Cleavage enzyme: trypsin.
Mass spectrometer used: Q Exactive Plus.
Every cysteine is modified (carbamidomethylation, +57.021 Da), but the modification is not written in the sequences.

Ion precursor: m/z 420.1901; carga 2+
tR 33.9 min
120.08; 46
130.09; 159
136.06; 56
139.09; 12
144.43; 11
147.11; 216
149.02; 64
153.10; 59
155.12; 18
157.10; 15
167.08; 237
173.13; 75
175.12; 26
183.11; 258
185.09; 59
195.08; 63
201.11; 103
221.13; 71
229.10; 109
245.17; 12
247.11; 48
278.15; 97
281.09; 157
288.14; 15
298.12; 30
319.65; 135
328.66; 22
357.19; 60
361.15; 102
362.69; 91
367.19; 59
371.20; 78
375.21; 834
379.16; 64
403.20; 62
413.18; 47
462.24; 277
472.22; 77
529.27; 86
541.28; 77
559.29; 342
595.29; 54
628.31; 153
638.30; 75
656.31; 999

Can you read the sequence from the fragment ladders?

Precursor: m/z 420.1901; charge: 2+; neutral mass: 838.366 Da.

y ions in order from the C-terminus, measured from water plus a proton (19.018):
y1 147.11: +128.09 = K
y2 278.15: +131.04 = M
y3 375.21: +97.06 = P
y4 462.24: +87.03 = S
y5 559.29: +97.05 = P
What is left from the last y ion to MH+: 280.08 = residues left unassigned

Combined: [280.08 Da]PSPMK. These steps give only the mass of each gap.

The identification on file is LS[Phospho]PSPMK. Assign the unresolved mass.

The gap of 280.08 is LS[Phospho], calculated 280.082.
Whole peptide: calculated 838.366 Da, measured 838.366.

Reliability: 0.99
What each peak is: y1-NH3+ (130.09); y1+ (147.11); PS-CO internal (157.10); PS-H2O internal (167.08); b2-H3PO4+ (183.11); PS internal (185.09); PM-CO internal (201.11); PM internal (229.10); y2+ (278.15); b2+ (281.09); y3-H2O+ (357.19); b4-H3PO4+ (367.19); precursor-H3PO4++ (371.20); y3+ (375.21); PSPM internal (413.18); y4+ (462.24); y5-H2O+ (541.28); y5+ (559.29); b6-H3PO4+ (595.29); y6-H3PO4+ (628.31)